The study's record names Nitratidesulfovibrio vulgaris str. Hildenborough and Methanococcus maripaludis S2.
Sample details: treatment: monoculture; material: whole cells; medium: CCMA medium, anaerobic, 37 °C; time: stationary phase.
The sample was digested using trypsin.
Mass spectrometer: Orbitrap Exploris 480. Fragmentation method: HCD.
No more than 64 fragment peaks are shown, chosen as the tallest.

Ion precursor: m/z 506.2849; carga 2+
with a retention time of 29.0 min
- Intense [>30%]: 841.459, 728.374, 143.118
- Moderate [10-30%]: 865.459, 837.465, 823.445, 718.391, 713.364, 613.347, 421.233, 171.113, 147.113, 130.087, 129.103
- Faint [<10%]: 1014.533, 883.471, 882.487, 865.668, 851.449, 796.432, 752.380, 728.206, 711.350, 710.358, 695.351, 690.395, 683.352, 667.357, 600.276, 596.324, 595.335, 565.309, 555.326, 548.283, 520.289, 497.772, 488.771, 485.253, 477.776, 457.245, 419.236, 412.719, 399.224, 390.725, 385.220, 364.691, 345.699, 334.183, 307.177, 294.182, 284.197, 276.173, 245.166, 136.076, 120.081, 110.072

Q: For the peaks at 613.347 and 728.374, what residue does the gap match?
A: The peaks are 115.027 apart, matching aspartate (D) with residue mass 115.027.

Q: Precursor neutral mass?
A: Taking the proton mass 1.00728 off the m/z and then multiplying by 2 gives 1010.555 Da.

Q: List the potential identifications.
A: GILDRYFK, 99%

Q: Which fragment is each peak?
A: {"147.11": "y1", "294.18": "y2", "457.25": "y3", "613.35": "y4", "307.18": "y4^2", "728.37": "y5", "364.69": "y5^2", "841.46": "y6", "421.23": "y6^2", "477.78": "y7^2", "171.11": "b2", "284.20": "b3", "399.22": "b4", "555.33": "b5", "718.39": "b6", "865.46": "b7", "129.10": "y1-H2O", "130.09": "y1-NH3", "276.17": "y2-H2O", "595.34": "y4-H2O", "596.32": "y4-NH3", "710.36": "y5-H2O", "711.35": "y5-NH3", "823.45": "y6-H2O", "412.72": "y6-NH3^2", "143.12": "a2", "690.40": "a6", "837.47": "a7", "497.77": "parent-NH3^2", "385.22": "internal LDR", "548.28": "internal LDRY", "120.08": "F immonium", "136.08": "Y immonium"}

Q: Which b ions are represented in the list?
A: b2, b3, b4, b5, b6 and b7.